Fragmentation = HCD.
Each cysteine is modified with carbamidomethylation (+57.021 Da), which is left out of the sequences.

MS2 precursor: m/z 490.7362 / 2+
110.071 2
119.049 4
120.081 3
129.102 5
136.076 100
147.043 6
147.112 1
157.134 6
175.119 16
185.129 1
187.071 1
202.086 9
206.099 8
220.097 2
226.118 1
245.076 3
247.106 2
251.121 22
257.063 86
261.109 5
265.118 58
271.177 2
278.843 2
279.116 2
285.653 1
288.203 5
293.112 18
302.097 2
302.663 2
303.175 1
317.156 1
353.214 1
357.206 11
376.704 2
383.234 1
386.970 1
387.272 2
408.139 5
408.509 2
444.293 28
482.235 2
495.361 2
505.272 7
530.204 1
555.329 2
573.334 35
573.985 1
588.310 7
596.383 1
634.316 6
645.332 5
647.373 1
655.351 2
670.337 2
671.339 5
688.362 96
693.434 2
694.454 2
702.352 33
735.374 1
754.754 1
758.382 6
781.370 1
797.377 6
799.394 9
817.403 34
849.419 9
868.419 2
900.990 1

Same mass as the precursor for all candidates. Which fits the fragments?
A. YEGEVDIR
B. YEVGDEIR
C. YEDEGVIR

Option C, YEDEGVIR. The b and y ion matches total 5 for A, 5 for B and 9 for C.

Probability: 99%
Peaks accounted for:
Imm-Y: 136.076
y1: 175.119
internal EG: 187.071
internal ED: 245.076
a2: 265.118
y2-NH3: 271.177
y2: 288.203
b2: 293.112
internal DEG: 302.097
y3: 387.272
b3: 408.139
y4: 444.293
y5-H2O: 555.329
y5: 573.334
y6-NH3: 671.339
y6: 688.362
y7-H2O: 799.394
y7: 817.403